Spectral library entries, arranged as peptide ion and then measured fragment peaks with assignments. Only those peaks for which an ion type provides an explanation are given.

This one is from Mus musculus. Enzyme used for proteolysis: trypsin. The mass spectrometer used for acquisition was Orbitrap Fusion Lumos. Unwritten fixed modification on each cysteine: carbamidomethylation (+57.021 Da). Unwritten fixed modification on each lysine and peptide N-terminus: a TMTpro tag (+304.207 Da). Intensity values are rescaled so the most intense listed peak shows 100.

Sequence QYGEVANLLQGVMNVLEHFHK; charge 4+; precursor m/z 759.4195
101.072 4 immonium Q
102.056 6 immonium E
104.054 4 immonium M
110.072 6 immonium H
120.081 4 immonium F
136.076 8 immonium Y
169.062 2 internal GE-H2O
171.114 3 internal VA
186.088 12 internal AN
187.072 7 internal GE
200.141 5 internal NL-CO
214.120 2 internal NV
228.135 3 internal NL
242.151 4 internal LQ
246.092 6 internal MN
299.172 7 internal ANL
305.217 7 intact tag
345.161 4 internal VMN
350.136 3 internal YGE
433.274 21 b1+
436.762 7 y4++
451.323 27 y1+
557.824 5 y6++
588.382 34 y2+
596.340 18 b2+
607.358 3 y7++
619.339 3 y13+++
653.359 15 b3+
664.374 4 y8++
729.897 11 y9++
735.450 19 y3+
754.413 8 a4+
782.404 100 b4+
807.943 14 y11++
862.975 2 y12-H2O++
863.464 11 b5-H2O+
871.974 4 y12++
872.505 16 y4+
881.471 25 b5+
928.520 3 y13++
952.508 20 b6+
983.535 3 y5-H2O+
1001.547 8 y5+
1038.551 4 a7+
1066.555 22 b7+
1114.638 9 y6+
1179.643 5 b8+
1327.769 2 y8+
1458.801 3 y9+
1460.789 3 b11-NH3+
Assignment confidence: near certain, 99%

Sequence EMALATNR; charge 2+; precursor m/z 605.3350
112.088 23 immonium R-NH3
158.094 24 y1-NH3+
175.120 90 y1+
272.136 29 y2-NH3+
289.166 14 y2+
316.172 10 internal MAL
373.186 17 y3-NH3+
390.214 10 y3+
406.265 15 a1+
434.260 36 b1+
444.226 5 y4-NH3+
461.250 22 y4+
557.310 9 y5-NH3+
565.302 32 b2+
574.333 14 y5+
608.340 7 a3+
636.337 100 b3+
645.374 22 y6+
749.420 52 b4+
776.411 76 y7+
820.459 26 b5+
Assignment confidence: near certain, 99%

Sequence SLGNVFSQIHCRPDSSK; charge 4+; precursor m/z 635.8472
101.071 11 immonium Q
110.072 28 immonium H
120.081 64 immonium F
172.073 3 internal GN
216.099 5 internal SQ
305.216 26 intact tag
392.247 13 b1+
430.891 4 y8+++
451.323 46 y1+
477.339 3 a2+
505.335 13 b2+
538.361 3 y2+
562.355 28 b3+
577.303 12 y7++
625.385 10 y3+
645.834 25 y8++
648.406 12 a4+
676.399 100 b4+
702.376 13 y9++
747.470 9 a5+
766.412 6 y10++
775.467 35 b5+
809.920 22 y11++
837.462 7 y5+
883.460 12 y12++
1136.557 8 y7-NH3+
Assignment confidence: near certain, 99%